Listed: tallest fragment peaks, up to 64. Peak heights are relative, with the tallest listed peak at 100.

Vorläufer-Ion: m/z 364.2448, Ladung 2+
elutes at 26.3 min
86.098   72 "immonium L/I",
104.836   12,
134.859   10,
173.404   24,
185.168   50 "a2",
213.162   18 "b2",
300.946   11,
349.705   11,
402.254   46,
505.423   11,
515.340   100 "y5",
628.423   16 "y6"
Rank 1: VLIVAGR, 90%
Mods: none
Theoretical neutral mass: 726.4752 Da
Precursor mass error: -0.2 ppm
Neutral mass: 726.475 Da
Order taken from the database: I3-R7

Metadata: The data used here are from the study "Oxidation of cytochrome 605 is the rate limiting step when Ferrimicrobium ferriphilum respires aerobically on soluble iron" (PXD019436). The origin of the sample is Ferrimicrobium acidiphilum DSM 19497. Experimental condition: strain: DSM 19497; material: cells. Protease for the digest: trypsin. Recorded with HCD fragmentation (instrument: Orbitrap Fusion).